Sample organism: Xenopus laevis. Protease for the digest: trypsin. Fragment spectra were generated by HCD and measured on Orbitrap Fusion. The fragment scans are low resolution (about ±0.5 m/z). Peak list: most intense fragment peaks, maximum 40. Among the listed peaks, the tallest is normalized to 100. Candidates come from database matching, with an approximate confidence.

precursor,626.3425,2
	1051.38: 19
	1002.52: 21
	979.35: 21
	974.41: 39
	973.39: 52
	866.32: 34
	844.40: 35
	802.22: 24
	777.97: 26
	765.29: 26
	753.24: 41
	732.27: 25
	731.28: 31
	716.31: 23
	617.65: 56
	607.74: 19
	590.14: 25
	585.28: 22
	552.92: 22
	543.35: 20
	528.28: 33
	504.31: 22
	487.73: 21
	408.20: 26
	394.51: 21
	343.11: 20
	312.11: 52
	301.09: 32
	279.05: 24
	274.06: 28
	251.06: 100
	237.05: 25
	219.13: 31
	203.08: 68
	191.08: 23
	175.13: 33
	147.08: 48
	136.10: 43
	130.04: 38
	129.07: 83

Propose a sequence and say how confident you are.
FMELNLTQKK (prob. 0.99)

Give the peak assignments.
147.08 y1, 504.31 y4, 731.28 y6, 844.40 y7, 973.39 y8, 487.73 y8^2+, 552.92 y9^2+, 279.05 b2, 408.20 b3, 129.07 y1-H2O, 251.06 a2, 617.65 prec-H2O^2+, 974.41 y8 13C

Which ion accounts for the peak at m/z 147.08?
Assignment for m/z 147.08: y1, i.e. the last residue (K), charge 1+.